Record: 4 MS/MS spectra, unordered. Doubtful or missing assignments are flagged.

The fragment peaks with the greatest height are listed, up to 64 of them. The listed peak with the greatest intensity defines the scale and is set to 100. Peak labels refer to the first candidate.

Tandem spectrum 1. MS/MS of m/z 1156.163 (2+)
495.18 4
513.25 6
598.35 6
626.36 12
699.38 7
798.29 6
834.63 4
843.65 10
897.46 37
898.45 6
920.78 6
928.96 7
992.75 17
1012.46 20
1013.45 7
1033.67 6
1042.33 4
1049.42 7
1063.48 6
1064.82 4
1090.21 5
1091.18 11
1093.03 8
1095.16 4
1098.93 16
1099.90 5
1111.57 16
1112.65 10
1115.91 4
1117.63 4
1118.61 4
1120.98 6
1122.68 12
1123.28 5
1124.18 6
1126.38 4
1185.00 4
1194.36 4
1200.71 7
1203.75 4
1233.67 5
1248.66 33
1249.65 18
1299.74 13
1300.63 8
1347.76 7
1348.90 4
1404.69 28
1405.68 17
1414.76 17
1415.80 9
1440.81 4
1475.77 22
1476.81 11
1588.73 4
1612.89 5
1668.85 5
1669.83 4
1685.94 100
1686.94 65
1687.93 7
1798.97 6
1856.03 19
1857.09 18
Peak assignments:
495.18,b5-H2O
513.25,b5
598.35,a6
626.36,b6
699.38,y6
798.29,y7
843.65,y16^2
897.46,y8
898.45,y8 13C
992.75,y19^2
1012.46,y9
1013.45,y9 13C
1063.48,b11
1098.93,y21^2
1111.57,y10
1112.65,y10 13C
1200.71,b12
1248.66,y11
1249.65,y11 13C
1299.74,b13
1300.63,b13 13C
1347.76,y12
1348.90,y12 13C
1404.69,y13
1405.68,y13 13C
1414.76,b14
1415.80,b14 13C
1475.77,y14
1476.81,y14 13C
1588.73,y15
1612.89,b16
1668.85,y16-NH3
1669.83,y16-NH3 13C
1685.94,y16
1686.94,y16 13C
1798.97,y17
1856.03,y18
1857.09,y18 13C
Proposed peptides:
#1 DVLKGLPIAGVHVDVVRAPENL (confidence 0.99)

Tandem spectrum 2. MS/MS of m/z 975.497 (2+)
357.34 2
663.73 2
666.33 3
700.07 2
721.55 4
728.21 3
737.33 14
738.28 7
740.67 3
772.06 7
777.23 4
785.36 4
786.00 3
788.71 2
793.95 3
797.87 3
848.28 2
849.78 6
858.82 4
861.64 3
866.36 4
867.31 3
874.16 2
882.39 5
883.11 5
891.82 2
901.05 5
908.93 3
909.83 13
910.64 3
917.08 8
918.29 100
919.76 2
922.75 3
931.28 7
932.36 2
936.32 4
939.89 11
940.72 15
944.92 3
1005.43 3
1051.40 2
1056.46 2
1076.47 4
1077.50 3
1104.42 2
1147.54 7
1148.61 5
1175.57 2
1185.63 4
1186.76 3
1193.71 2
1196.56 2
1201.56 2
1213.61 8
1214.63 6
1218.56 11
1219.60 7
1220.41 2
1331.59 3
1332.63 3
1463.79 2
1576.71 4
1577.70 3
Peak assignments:
357.34,b3
666.33,y5
737.33,y6
738.28,y6 13C
848.28,y7-H2O
866.36,y7
867.31,y7 13C
918.29,y16^2
1005.43,y8-NH3
1076.47,y9-NH3
1077.50,y9-NH3 13C
1147.54,y10-NH3
1148.61,y10-NH3 13C
1185.63,a11
1196.56,b11-NH3
1213.61,b11
1214.63,b11 13C
1218.56,y11-NH3
1219.60,y11-NH3 13C
1331.59,y12-NH3
1332.63,y12-NH3 13C
1576.71,y14-NH3
1577.70,y14-NH3 13C
Proposed peptides:
#1 DLKNMIAAAREAREQYA (confidence 0.99)

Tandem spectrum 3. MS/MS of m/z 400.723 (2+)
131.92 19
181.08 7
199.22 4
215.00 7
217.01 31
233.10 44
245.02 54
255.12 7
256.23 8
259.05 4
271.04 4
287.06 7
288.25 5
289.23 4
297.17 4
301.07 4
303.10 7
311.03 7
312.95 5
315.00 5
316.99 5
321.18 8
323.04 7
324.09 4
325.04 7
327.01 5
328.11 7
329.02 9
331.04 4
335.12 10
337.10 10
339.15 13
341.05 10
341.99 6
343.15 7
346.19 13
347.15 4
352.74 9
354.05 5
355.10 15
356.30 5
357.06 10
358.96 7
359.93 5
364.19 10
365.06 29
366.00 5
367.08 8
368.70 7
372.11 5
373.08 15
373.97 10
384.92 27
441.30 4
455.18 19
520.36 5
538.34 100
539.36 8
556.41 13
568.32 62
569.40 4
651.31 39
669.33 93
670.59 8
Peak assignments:
131.92,y1
217.01,a2
233.10,y2
245.02,b2
346.19,y3
441.30,y4-H2O
455.18,b4
556.41,y5
568.32,b5
569.40,b5 13C
651.31,b6-H2O
669.33,b6
Proposed peptides:
#1 DEPILTL (confidence 0.99)

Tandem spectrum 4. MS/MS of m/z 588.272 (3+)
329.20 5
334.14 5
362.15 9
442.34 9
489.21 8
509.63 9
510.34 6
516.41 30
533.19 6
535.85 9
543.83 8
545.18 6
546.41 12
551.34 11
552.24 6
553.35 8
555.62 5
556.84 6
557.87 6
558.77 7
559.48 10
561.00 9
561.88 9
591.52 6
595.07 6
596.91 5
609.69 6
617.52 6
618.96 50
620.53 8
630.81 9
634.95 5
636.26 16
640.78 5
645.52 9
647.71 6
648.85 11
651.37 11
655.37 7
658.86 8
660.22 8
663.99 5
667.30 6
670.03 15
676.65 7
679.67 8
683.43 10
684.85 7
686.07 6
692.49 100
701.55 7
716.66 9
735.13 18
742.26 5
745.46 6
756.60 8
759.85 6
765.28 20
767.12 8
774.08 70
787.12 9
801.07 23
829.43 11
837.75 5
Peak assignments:
362.15,b3-H2O
489.21,y5
509.63,y10^2
516.41,y14^3
618.96,y12^2
692.49,y13^2
774.08,y14^2
787.12,b14^2
Proposed peptides:
#1 DTYFAM(ox)GRGMQRAATA (confidence 0.80)
#2 DTYFAMGRGM(ox)QRAATA (confidence 0.20)

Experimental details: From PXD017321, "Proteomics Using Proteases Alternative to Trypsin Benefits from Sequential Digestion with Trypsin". Organism(s): Schizosaccharomyces pombe OY26. Acquired on LTQ Orbitrap Elite with CID. Fragment m/z values are accurate only to about 0.5.